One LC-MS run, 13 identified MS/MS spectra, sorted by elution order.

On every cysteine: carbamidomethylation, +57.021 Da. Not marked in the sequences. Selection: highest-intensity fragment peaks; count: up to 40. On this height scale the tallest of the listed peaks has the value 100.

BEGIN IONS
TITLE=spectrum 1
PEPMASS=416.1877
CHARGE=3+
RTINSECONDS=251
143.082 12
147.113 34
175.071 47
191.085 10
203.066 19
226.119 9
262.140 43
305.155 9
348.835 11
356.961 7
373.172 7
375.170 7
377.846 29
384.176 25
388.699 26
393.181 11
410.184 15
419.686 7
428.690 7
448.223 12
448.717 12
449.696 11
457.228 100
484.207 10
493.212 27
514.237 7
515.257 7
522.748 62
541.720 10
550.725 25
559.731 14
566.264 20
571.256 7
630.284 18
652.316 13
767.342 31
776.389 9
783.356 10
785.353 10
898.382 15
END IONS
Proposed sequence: DSMHRQTEDK
Conf.: 0.99
Matched intensity: 72% | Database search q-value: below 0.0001 | Order not fixed by the main ion series: R5-T7
Interpreted peaks: y1 at 147.113, y2 at 262.140, y6 at 776.389, y6²⁺ at 388.699, y7²⁺ at 457.228, y7³⁺ at 305.155, y8²⁺ at 522.748, y8³⁺ at 348.835, y9²⁺ at 566.264, y9³⁺ at 377.846, b2 at 203.066, b7²⁺ at 428.690, b8²⁺ at 493.212, b9²⁺ at 550.725, y3-H2O at 373.172, y7-H2O²⁺ at 448.223, y7-NH3²⁺ at 448.717, y8-NH3²⁺ at 514.237, b7-H2O²⁺ at 419.686, b8-H2O²⁺ at 484.207, b9-H2O²⁺ at 541.720, a2 at 175.071, precursor-H2O³⁺ at 410.184, int. RQTE at 515.257

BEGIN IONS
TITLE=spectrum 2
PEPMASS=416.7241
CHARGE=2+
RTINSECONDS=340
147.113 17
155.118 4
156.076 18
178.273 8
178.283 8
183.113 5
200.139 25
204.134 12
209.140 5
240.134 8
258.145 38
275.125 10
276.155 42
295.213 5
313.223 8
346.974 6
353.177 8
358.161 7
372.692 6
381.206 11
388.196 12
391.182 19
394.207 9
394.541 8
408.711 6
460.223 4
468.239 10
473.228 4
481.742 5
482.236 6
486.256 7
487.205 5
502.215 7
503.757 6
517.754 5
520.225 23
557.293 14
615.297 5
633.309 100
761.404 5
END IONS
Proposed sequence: AKIEDEK
Conf.: 0.99
Matched intensity: 68% | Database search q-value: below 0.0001 | Order not fixed by the main ion series: none
Interpreted peaks: y1 at 147.113, y2 at 276.155, y3 at 391.182, y4 at 520.225, y5 at 633.309, y6 at 761.404, y6²⁺ at 381.206, b2 at 200.139, b3 at 313.223, b5 at 557.293, y2-H2O at 258.145, y4-H2O at 502.215, y5-H2O at 615.297, y6-NH3²⁺ at 372.692, b2-NH3 at 183.113, b3-H2O at 295.213, int. IED at 358.161, int. KIED at 486.256, int. IEDE at 487.205

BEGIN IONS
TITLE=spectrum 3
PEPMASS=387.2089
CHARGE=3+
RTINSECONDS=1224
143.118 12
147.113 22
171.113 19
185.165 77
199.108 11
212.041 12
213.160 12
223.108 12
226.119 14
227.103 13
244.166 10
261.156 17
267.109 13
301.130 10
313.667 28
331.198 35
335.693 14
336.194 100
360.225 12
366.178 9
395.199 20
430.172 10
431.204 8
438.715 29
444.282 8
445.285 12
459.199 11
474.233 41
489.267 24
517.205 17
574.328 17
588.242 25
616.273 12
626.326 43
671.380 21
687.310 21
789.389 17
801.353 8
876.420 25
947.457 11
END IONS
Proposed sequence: LVASYHEVNK
Conf.: 0.99
Matched intensity: 58% | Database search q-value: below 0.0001 | Order not fixed by the main ion series: L1-V2
Interpreted peaks: y1 at 147.113, y2 at 261.156, y3 at 360.225, y4 at 489.267, y5 at 626.326, y5²⁺ at 313.667, y6 at 789.389, y6²⁺ at 395.199, y7 at 876.420, y7²⁺ at 438.715, y8 at 947.457, y8²⁺ at 474.233, b2 at 213.160, a2 at 185.165, int. VA-CO at 143.118, int. VA at 171.113, int. HE at 267.109, int. YH at 301.130, int. HEV at 366.178, int. YHE at 430.172, int. ASYH at 459.199, int. SYHE at 517.205

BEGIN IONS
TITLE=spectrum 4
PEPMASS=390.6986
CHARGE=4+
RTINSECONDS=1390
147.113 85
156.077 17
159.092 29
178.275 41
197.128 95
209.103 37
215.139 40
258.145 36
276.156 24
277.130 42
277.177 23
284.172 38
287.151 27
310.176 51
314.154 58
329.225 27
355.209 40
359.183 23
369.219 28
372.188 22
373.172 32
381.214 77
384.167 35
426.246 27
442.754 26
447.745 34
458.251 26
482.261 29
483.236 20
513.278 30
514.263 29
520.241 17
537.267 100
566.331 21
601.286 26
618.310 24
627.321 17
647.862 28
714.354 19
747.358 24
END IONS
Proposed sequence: VQRFWESNSAAHK
Conf.: 0.99
Matched intensity: 20% | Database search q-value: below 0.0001 | Order not fixed by the main ion series: V1-E6
Interpreted peaks: y1 at 147.113, y2 at 284.172, y3 at 355.209, y4 at 426.246, y5 at 513.278, y6 at 627.321, y7 at 714.354, imm(W) at 159.092

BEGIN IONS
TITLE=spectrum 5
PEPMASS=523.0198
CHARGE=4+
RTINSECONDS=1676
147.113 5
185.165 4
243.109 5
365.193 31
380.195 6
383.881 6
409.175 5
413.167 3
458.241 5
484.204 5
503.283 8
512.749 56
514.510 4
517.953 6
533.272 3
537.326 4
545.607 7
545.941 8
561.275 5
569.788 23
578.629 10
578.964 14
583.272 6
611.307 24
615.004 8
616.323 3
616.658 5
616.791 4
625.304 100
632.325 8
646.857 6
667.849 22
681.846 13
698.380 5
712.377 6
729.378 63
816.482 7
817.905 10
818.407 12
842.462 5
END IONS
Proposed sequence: NQIVFDNRSYDSLHRPK
Conf.: 0.90
Matched intensity: 17% | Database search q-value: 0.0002 | Order not fixed by the main ion series: N1-Q2, F5-D6, N7-L13, H14-P16
Interpreted peaks: y1 at 147.113, y4 at 537.326, y11³⁺ at 458.241, y13²⁺ at 817.905, y13³⁺ at 545.607, y14³⁺ at 578.629, y15³⁺ at 616.323, b2 at 243.109, y13³⁺+i at 545.941, y14³⁺+i at 578.964, y15³⁺+i at 616.658, y13²⁺+i at 818.407

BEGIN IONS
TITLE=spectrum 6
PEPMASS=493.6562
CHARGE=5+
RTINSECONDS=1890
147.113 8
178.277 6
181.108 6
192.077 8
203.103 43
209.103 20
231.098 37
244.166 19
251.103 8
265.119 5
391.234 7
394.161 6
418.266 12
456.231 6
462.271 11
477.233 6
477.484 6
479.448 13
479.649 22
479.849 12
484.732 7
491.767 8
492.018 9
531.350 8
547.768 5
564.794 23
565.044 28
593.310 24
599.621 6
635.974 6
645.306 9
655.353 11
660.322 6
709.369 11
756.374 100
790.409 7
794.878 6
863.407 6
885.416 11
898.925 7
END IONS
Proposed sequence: AHYEPADRAREVQWSHLASLK
Conf.: 0.90
Matched intensity: 24% | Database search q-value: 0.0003 | Order not fixed by the main ion series: Y3-E4, P5-S15, A18-L20
Interpreted peaks: y1 at 147.113, y4 at 418.266, y5 at 531.350, y17³⁺ at 655.353, y20⁵⁺ at 479.448, b2 at 209.103, b15²⁺ at 898.925, b15³⁺ at 599.621, b16³⁺ at 645.306, a2 at 181.108, y20⁵⁺+i at 479.649, y20⁵⁺+2i at 479.849

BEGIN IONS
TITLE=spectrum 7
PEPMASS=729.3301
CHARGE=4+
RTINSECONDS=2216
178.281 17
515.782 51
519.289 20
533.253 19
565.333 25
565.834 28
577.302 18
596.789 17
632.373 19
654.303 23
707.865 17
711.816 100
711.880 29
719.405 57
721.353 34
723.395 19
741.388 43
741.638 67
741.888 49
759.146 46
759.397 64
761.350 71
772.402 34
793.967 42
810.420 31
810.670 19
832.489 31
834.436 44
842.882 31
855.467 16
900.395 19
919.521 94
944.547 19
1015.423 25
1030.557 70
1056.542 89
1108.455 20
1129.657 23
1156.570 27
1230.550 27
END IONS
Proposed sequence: IGSLGLGTGEDDDYVDDFNSTSHRSEK
Conf.: 0.90
Matched intensity: 24% | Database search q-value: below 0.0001 | Order not fixed by the main ion series: I1-T8, G9-E10, F18-H23, R24-K27
Interpreted peaks: y4 at 519.289, y10²⁺ at 596.789, y11²⁺ at 654.303, y12²⁺ at 711.816, y13²⁺ at 761.350, y14²⁺ at 842.882, y15²⁺ at 900.395, y17²⁺ at 1015.423, y19²⁺ at 1108.455, b13 at 1230.550
Probably co-isolated: SKPMQTVPGETPVLTSAWEK (3+, m/z 729.38): y6 at 721.353, b7 at 772.402, y7 at 834.436, y9 at 1030.557, b11 at 1156.570

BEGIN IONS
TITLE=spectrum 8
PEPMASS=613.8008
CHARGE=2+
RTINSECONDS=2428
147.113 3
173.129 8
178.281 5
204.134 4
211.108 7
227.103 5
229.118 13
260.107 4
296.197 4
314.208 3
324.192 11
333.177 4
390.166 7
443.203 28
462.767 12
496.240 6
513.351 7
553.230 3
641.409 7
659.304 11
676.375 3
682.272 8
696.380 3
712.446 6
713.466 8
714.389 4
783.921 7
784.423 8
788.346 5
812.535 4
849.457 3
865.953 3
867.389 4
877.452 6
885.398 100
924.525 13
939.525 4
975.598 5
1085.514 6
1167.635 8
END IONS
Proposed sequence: [Acetyl]-VSIPEYYEGK
Conf.: 0.99
Matched intensity: 63% | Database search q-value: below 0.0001 | Order not fixed by the main ion series: none
Interpreted peaks: y1 at 147.113, y2 at 204.134, y3 at 333.177, y4 at 496.240, y5 at 659.304, y6 at 788.346, y7 at 885.398, y7²⁺ at 443.203, y9 at 1085.514, b2 at 229.118, y7-H2O at 867.389, b2-H2O at 211.108, b3-H2O at 324.192, a3 at 314.208, int. PE at 227.103, int. PEY at 390.166, int. PEYY at 553.230, int. PEYYE at 682.272

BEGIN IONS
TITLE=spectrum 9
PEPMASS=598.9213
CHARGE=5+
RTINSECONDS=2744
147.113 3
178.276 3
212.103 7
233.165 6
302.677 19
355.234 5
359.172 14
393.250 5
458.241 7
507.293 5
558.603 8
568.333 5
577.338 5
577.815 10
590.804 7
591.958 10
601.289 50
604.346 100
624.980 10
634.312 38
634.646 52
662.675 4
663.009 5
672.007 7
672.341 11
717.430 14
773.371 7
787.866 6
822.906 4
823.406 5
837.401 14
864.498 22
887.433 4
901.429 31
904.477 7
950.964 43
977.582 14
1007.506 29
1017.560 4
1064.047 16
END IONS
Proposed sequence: GAQGISCGRHLANHDVQVILFLPNFVK
Conf.: 0.90
Matched intensity: 83% | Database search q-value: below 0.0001 | Order not fixed by the main ion series: G1-D15, F25-V26
Interpreted peaks: y1 at 147.113, y3 at 393.250, y4 at 507.293, y5 at 604.346, y5²⁺ at 302.677, y6 at 717.430, y7 at 864.498, y8 at 977.582, b15²⁺ at 787.866, b16²⁺ at 837.401, b16³⁺ at 558.603, b17²⁺ at 901.429, b17³⁺ at 601.289, b18²⁺ at 950.964, b18³⁺ at 634.312, b19²⁺ at 1007.506, b19³⁺ at 672.007, b20²⁺ at 1064.047, int. PN at 212.103, int. PNF at 359.172, int. PNFV at 458.241, b18³⁺+i at 634.646, b19³⁺+i at 672.341

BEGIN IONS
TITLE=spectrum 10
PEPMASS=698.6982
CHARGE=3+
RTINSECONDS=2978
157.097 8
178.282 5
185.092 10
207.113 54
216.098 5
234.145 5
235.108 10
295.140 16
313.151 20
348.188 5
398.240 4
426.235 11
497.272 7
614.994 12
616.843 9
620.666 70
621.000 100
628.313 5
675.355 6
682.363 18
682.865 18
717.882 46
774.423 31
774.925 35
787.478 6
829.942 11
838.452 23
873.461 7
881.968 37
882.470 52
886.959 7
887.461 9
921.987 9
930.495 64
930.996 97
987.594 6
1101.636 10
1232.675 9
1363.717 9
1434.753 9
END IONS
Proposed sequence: AYPSQLAMMNSILRGLNSK
Conf.: 0.99
Matched intensity: 94% | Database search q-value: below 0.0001 | Order not fixed by the main ion series: A1-Y2, S11-I12, L13-L16, S18-K19
Interpreted peaks: y2 at 234.145, y3 at 348.188, y7 at 787.478, y9 at 987.594, y10 at 1101.636, y11 at 1232.675, y11²⁺ at 616.843, y12 at 1363.717, y12²⁺ at 682.363, y13 at 1434.753, y13²⁺ at 717.882, y14²⁺ at 774.423, y15²⁺ at 838.452, y16²⁺ at 881.968, y17²⁺ at 930.495, y17³⁺ at 620.666, b2 at 235.108, y15-NH3²⁺ at 829.942, y16-NH3²⁺ at 873.461, a2 at 207.113, int. PS-CO at 157.097, int. PS at 185.092, int. SQ at 216.098, int. PSQ-H2O at 295.140, int. PSQ at 313.151, int. PSQL at 426.235, int. PSQLA at 497.272, int. PSQLAM at 628.313, y17³⁺+i at 621.000, y12²⁺+i at 682.865, y14²⁺+i at 774.925, y16²⁺+i at 882.470, y17²⁺+i at 930.996

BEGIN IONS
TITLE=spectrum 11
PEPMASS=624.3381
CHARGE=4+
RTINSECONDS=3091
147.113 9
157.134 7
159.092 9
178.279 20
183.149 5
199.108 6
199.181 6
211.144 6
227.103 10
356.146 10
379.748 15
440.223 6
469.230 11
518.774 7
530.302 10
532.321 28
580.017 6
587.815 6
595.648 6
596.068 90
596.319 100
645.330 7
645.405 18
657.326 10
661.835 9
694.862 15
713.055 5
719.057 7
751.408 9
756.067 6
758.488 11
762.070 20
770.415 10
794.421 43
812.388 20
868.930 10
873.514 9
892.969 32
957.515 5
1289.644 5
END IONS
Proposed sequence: IPEELKPWLVDDWDLITRQK
Conf.: 0.99
Matched intensity: 81% | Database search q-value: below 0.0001 | Order not fixed by the main ion series: L5-K6, P7-W8, T17-Q19
Interpreted peaks: y1 at 147.113, y4 at 532.321, y5 at 645.405, y6 at 758.488, y6²⁺ at 379.748, y7 at 873.514, y8²⁺ at 530.302, y9²⁺ at 587.815, y10 at 1289.644, y10²⁺ at 645.330, y11²⁺ at 694.862, y12²⁺ at 751.408, y14²⁺ at 892.969, y14³⁺ at 595.648, y17³⁺ at 719.057, y18³⁺ at 762.070, y19³⁺ at 794.421, y19⁴⁺ at 596.068, b2 at 211.144, b4 at 469.230, b14²⁺ at 868.930, a2 at 183.149, int. PE-CO at 199.108, int. PE at 227.103, int. PEE at 356.146, imm(W) at 159.092, y19⁴⁺+i at 596.319

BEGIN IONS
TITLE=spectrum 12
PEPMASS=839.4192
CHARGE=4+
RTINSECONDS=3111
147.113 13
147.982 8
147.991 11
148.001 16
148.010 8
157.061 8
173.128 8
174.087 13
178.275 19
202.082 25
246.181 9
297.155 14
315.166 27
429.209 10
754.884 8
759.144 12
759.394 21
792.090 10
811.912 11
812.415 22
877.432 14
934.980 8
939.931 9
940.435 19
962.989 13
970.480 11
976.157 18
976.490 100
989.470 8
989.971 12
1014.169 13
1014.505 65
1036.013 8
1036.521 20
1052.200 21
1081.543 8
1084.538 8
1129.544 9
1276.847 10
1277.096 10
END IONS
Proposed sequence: NSLNPTWRSLDFGIMPDRLDTSVSCFVVK
Conf.: 0.90
Matched intensity: 29% | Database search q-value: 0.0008 | Order not fixed by the main ion series: N1-S2, P5-D11, F12-I14, P16-F26
Interpreted peaks: y1 at 147.113, y2 at 246.181, y3²⁺ at 173.128, y14²⁺ at 811.912, y15²⁺ at 877.432, y18²⁺ at 1036.013, y25³⁺ at 976.157, y26³⁺ at 1014.169, b2 at 202.082, b3 at 315.166, b4 at 429.209, y19-H2O²⁺ at 1084.538, b3-H2O at 297.155, a2 at 174.087

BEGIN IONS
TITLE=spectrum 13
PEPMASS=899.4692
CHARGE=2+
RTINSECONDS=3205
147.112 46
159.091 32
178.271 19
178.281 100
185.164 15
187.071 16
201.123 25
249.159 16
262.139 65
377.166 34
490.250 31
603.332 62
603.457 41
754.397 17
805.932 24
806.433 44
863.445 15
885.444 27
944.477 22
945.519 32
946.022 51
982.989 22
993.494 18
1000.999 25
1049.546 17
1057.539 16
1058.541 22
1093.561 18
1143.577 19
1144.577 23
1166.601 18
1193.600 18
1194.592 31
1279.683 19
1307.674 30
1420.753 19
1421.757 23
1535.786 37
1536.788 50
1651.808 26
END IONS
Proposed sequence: YILSGEGAGTIFVIDDK
Conf.: 0.90
Matched intensity: 25% | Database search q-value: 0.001 | Order not fixed by the main ion series: Y1-V13
Interpreted peaks: y1 at 147.112, y2 at 262.139, y3 at 377.166, y4 at 490.250, b14 at 1421.757, b15 at 1536.788, b16 at 1651.808, a2 at 249.159

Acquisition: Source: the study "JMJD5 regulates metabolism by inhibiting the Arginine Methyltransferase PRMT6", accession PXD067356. Organisms in this study: Homo sapiens and Mus musculus. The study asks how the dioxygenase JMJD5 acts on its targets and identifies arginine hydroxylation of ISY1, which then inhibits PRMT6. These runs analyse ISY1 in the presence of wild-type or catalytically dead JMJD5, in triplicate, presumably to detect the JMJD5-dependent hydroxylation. PAC digest on HILIC beads (KingFisher) with trypsin; nanoLC on 25 cm Aurora C18 column, 70 min gradient; Orbitrap Fusion Lumos, DIA mode (45 windows). Sample conditions: genotype: JMJD5 catalytically dead mutant. The proteins were cleaved with trypsin. Acquired on Orbitrap Fusion Lumos with HCD.